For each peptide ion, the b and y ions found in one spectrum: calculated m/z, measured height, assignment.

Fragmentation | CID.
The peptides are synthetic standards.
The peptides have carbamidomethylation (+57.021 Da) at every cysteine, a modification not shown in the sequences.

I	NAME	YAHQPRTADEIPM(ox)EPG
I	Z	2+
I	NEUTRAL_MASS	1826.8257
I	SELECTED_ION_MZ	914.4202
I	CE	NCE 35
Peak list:
1282.617[100] (b11)
828.378[45] (b14 2+)
546.223[39] (y5)
797.370[20] (y14 2+)
1328.615[15] (y12)
1040.491[11] (b9)
1169.533[9] (b10)
763.856[7] (b13 2+)
500.225[7] (b4)
876.904[4] (b15 2+)
659.307[3] (y6)
372.167[2] (b3)
788.349[2] (y7)
925.464[2] (b8)
641.812[2] (b11 2+)
1655.748[2] (b14)
1456.674[2] (y13)
728.840[1] (y13 2+)
690.339[1] (b12 2+)
753.379[1] (b6)
854.427[1] (b7)
585.270[1] (b10 2+)
302.135[1] (y3)
449.170[1] (y4)
1526.706[1] (b13)
616.285[1] (y11 2+)
597.278[1] (b5)
1231.562[1] (y11)
1379.670[1] (b12)
832.888[1] (y15 2+)
1593.733[1] (y14)
1075.461[1] (y10)
520.749[1] (b9 2+)
974.414[1] (y9)
903.376[1] (y8)
463.236[1] (b8 2+)

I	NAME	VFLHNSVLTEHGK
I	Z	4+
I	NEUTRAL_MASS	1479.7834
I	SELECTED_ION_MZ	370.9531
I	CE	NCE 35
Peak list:
412.223[100] (y11 3+)
461.246[70] (y12 3+)
455.761[14] (b8 2+)
342.687[9] (y6 2+)
247.144[8] (b2)
571.283[5] (y5)
561.289[5] (y10 2+)
470.236[5] (y4)
684.367[4] (y6)
341.193[3] (y3)
349.685[2] (b6 2+)
286.145[2] (y5 2+)
492.759[2] (y9 2+)
392.222[2] (y7 2+)
435.738[2] (y8 2+)
426.559[2] (b11 3+)
249.147[2] (b4 2+)
374.528[1] (y10 3+)
698.362[1] (b6)
360.228[1] (b3)
506.285[1] (b9 2+)
497.287[1] (b4)
306.169[1] (b5 2+)
235.622[1] (y4 2+)
147.113[1] (y1)
171.100[1] (y3 2+)
157.417[1] (y4 3+)
399.219[1] (b7 2+)
328.842[1] (y9 3+)
290.828[1] (y8 3+)
204.134[1] (y2)
611.330[1] (b5)
797.430[1] (b7)
191.099[1] (y5 3+)
783.436[1] (y7)
617.831[1] (y11 2+)
114.403[1] (y3 3+)
639.336[1] (b11 2+)
870.468[1] (y8)
984.511[1] (y9)
910.515[1] (b8)
1011.562[1] (b9)
691.365[1] (y12 2+)

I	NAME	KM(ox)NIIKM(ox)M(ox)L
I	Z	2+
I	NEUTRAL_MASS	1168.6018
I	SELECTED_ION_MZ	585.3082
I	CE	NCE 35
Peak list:
554.268[100] (y4)
521.261[51] (y8 2+)
519.761[11] (b8 2+)
667.352[10] (y5)
426.173[9] (y3)
1041.514[9] (y8)
616.349[9] (b5)
744.444[9] (b6)
894.479[6] (y7)
503.265[5] (b4)
891.479[3] (b7)
780.436[3] (y6)
279.137[2] (y2)
276.138[1] (b2)
446.243[1] (b7 2+)
390.181[1] (b3)
308.678[1] (b5 2+)
334.180[1] (y5 2+)
1038.514[1] (b8)

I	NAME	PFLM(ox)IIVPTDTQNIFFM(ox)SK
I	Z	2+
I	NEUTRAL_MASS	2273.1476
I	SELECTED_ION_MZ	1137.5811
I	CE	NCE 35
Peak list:
1444.678[100] (y12)
830.484[44] (b7)
731.416[25] (b6)
1543.746[23] (y13)
618.332[17] (b5)
505.248[12] (b4)
1656.830[8] (y14)
675.317[6] (y5)
1599.845[3] (b14)
358.213[2] (b3)
528.249[2] (y4)
1246.577[2] (y10)
1769.914[2] (y15)
902.444[2] (y7)
1347.625[2] (y11)
1030.503[1] (y8)
927.537[1] (b8)
788.401[1] (y6)
1028.585[1] (b9)
1746.913[1] (b15)
381.180[1] (y3)
1015.521[1] (y17 2+)
1486.761[1] (b13)
1893.982[1] (b16)
1372.718[1] (b12)
1916.950[1] (y16)
1089.055[1] (y18 2+)
1244.660[1] (b11)
885.461[1] (y15 2+)
722.842[1] (y12 2+)
958.978[1] (y16 2+)
772.377[1] (y13 2+)
674.316[1] (y11 2+)
1143.612[1] (b10)
1131.550[1] (y9)
566.279[1] (y9 2+)

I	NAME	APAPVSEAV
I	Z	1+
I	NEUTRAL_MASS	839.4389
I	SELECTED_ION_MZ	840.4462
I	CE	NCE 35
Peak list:
601.319[100] (y6)
723.367[51] (b8)
652.330[42] (b7)
436.255[16] (b5)
672.356[16] (y7)
337.187[5] (b4)
769.409[5] (y8)
523.287[3] (b6)
405.198[3] (y4)
240.134[1] (b3)
504.266[1] (y5)
318.166[1] (y3)

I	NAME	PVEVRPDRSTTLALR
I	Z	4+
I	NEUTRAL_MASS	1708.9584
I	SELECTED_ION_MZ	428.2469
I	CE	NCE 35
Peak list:
538.309[100] (y14 3+)
505.286[95] (y13 3+)
462.272[47] (y12 3+)
197.128[3] (b2)
565.320[3] (y10 2+)
459.280[3] (y8 2+)
326.171[3] (b3)
711.889[3] (b13 2+)
359.240[2] (y3)
175.119[2] (y1)
516.793[2] (y9 2+)
472.324[2] (y4)
291.174[2] (b5 2+)
474.928[1] (b13 3+)
475.264[1] (b8 2+)
413.554[1] (b11 3+)
377.216[1] (y10 3+)
288.203[1] (y2)
674.420[1] (y6)
573.372[1] (y5)
761.452[1] (y7)
518.780[1] (b9 2+)
451.249[1] (b12 3+)
676.370[1] (b12 2+)
317.179[1] (b8 3+)
397.214[1] (b7 2+)
379.872[1] (b10 3+)
346.189[1] (b9 3+)
619.828[1] (b11 2+)
581.341[1] (b5)
381.229[1] (y7 2+)
768.431[1] (b14 2+)
569.304[1] (b10 2+)
180.124[1] (y3 2+)
236.666[1] (y4 2+)
287.190[1] (y5 2+)
337.713[1] (y6 2+)
678.393[1] (b6)
692.905[1] (y12 2+)
757.426[1] (y13 2+)
643.370[1] (y11 2+)
793.420[1] (b7)
806.960[1] (y14 2+)
949.521[1] (b8)